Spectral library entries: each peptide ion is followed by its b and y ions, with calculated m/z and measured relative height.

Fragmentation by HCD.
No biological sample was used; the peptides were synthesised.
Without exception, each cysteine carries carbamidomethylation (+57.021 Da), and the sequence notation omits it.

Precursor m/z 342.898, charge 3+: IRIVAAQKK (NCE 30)
    383.277	100 b3
    270.192	91 b2
    482.345	61 b4
    545.341	58 y5
    474.303	49 y4
    553.382	40 b5
    275.208	37 y2
    147.113	16 y1
    403.266	14 y3
    457.301	13 y8++
    237.655	11 y4++
    273.174	9 y5++
    624.419	9 b6
    192.142	4 b3++
    241.676	3 b4++
    752.478	3 b7
    644.409	2 y6
    277.195	1 b5++

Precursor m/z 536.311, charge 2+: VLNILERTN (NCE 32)
    859.463	100 y7
    632.336	94 y5
    213.160	44 b2
    327.203	43 b3
    519.252	40 y4
    745.420	38 y6
    972.547	16 y8
    390.210	14 y3
    440.287	11 b4

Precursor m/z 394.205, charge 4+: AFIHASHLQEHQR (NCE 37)
    697.338	100 y5
    810.422	76 y6
    440.236	73 y3
    569.279	66 y4
    175.119	47 y1
    303.178	45 y2
    474.244	30 y7++
    414.874	23 y10+++
    1034.513	22 y8
    553.279	21 y9++
    517.760	16 y8++
    219.113	15 b2
    220.622	15 y3++
    405.714	12 y6++
    947.481	12 y7
    621.808	11 y10++
    1105.550	10 y9
    316.498	5 y7+++
    349.172	4 y5++
    469.256	4 b4
    636.318	3 b11++
    235.132	2 b4++

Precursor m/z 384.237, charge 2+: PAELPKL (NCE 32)
    357.250	100 y3
    298.140	84 b3
    169.097	43 b2
    411.224	43 b4
    260.197	25 y2
    670.413	19 y6
    132.102	15 y1
    470.334	13 y4
    508.277	9 b5
    599.376	6 y5
    318.689	2 b6++

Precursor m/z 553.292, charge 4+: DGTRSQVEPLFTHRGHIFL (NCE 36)
    669.378	100 y11++
    645.295	73 b6
    744.363	40 b7
    279.170	34 y2
    564.309	24 y9++
    323.151	23 b6++
    132.102	15 y1
    446.587	15 y11+++
    372.685	14 b7++
    620.851	14 y10++
    873.406	11 b8
    173.056	10 b2
    980.542	9 y8
    733.899	7 y12++
    879.495	7 y7
    430.204	6 b4
    490.775	6 y8++
    517.237	6 b5
    437.207	5 b8++
    565.311	5 y14+++
    742.436	5 y6
    1127.611	4 y9
    440.251	3 y7++
    680.038	3 y17+++
    783.433	3 y13++
    274.103	2 b3
    392.254	2 y3
    606.971	2 b16+++
    699.045	2 y18+++
    909.953	2 b16++
    485.733	1 b9++

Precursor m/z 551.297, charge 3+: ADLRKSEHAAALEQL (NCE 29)
    696.865	100 b13++
    632.344	99 b12++
    575.802	70 b11++
    760.894	39 b14++
    132.102	22 y1
    540.283	15 b10++
    260.160	7 y2
    504.765	5 b9++
    456.257	2 b4
    937.485	2 b8
    469.246	1 b8++
    800.426	1 b7
    1008.522	1 b9

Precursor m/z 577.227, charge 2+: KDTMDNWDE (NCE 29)
    148.060	100 y1
    263.087	73 y2
    1006.393	48 b8
    705.287	32 b6
    591.244	27 b5
    891.367	26 b7
    476.217	14 b4
    244.129	13 b2
    345.177	7 b3
    449.167	6 y3
    446.187	3 b7++
    296.126	2 b5++

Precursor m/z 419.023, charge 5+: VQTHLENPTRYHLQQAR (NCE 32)
    502.273	100 y4
    635.344	97 y10++
    374.215	78 y3
    692.366	54 y11++
    756.887	47 y12++
    423.899	37 y10+++
    615.357	35 y5
    588.308	29 y14+++
    813.429	28 y13++
    175.119	26 y1
    246.156	22 y2
    586.818	15 y9++
    542.622	14 y13+++
    308.182	13 y5++
    461.913	10 y11+++
    536.294	9 y8++
    504.927	8 y12+++
    228.134	7 b2
    458.243	7 y7++
    915.480	6 y7
    376.712	5 y6++
    466.241	5 b4
    752.416	5 y6
    621.991	4 y15+++
    251.640	2 y4++
    579.325	2 b5
    670.341	2 b11++

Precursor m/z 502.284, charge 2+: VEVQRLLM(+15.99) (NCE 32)
    775.449	100 y6
    229.118	67 b2
    676.381	44 y5
    166.053	36 y1
    904.492	35 y7
    548.323	16 y4
    838.515	15 b7
    725.430	13 b6
    279.137	12 y2
    388.228	5 y6++
    328.187	3 b3
    306.677	2 b5++
    392.221	1 y3